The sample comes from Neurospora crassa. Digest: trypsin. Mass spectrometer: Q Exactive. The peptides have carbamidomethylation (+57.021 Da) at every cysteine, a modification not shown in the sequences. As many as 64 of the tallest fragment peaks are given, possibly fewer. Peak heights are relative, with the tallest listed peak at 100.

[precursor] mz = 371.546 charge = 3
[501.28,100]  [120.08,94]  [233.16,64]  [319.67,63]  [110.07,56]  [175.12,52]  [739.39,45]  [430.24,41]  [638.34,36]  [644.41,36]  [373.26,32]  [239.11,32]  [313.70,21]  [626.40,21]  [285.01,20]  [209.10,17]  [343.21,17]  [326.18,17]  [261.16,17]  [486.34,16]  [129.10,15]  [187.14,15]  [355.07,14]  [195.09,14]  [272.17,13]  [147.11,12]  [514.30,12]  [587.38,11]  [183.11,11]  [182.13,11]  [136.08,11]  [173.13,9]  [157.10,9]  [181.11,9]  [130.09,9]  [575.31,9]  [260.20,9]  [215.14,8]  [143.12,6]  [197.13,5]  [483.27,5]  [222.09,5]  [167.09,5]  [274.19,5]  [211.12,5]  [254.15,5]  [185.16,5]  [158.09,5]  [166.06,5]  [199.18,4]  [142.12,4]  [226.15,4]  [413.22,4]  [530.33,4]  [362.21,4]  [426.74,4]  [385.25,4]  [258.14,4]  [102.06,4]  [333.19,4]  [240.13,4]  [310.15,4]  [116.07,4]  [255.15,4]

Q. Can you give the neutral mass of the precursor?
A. (m/z − 1.00728) × 3 = 1111.616 Da.

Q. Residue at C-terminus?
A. R = arginine.

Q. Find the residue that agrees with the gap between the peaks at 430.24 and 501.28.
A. Spacing 71.04 -> alanine (A), residue mass 71.04.

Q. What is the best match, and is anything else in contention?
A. IFITHASPAR
Confidence: 98%

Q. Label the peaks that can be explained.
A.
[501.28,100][y5]  [120.08,94][imm. F]  [233.16,64][a2]  [319.67,63][y6²⁺]  [110.07,56][imm. H]  [175.12,52][y1]  [739.39,45][y7]  [430.24,41][y4]  [638.34,36][y6]  [644.41,36][?]  [373.26,32][?]  [239.11,32][TH internal]  [313.70,21][?]  [626.40,21][?]  [285.01,20][?]  [209.10,17][HA internal]  [343.21,17][y3]  [326.18,17][y3-NH3]  [261.16,17][b2]  [486.34,16][?]  [129.10,15][?]  [187.14,15][IT-CO internal]  [355.07,14][?]  [195.09,14][?]  [272.17,13][?]  [147.11,12][?]  [514.30,12][?]  [587.38,11][?]  [183.11,11][?]  [182.13,11][?]  [136.08,11][?]  [173.13,9][?]  [157.10,9][?]  [181.11,9][HA-CO internal]  [130.09,9][?]  [575.31,9][?]  [260.20,9][?]  [215.14,8][IT internal]  [143.12,6][?]  [197.13,5][IT-H2O internal]  [483.27,5][y5-H2O]  [222.09,5][?]  [167.09,5][?]  [274.19,5][?]  [211.12,5][TH-CO internal]  [254.15,5][?]  [185.16,5][?]  [158.09,5][y1-NH3]  [166.06,5][?]  [199.18,4][?]  [142.12,4][?]  [226.15,4][?]  [413.22,4][y4-NH3]  [530.33,4][?]  [362.21,4][FIT internal]  [426.74,4][y8²⁺]  [385.25,4][?]  [258.14,4][?]  [102.06,4][?]  [333.19,4][b6-H2O²⁺]  [240.13,4][?]  [310.15,4][THA internal]  [116.07,4][?]  [255.15,4][?]

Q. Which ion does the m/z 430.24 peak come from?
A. The peak at m/z 430.24 is y4: the last 4 residues (SPAR), charge 1+.

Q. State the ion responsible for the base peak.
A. m/z 501.28 is assigned as y5, that is, the last 5 residues (ASPAR), charge 1+.

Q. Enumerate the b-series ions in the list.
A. b2.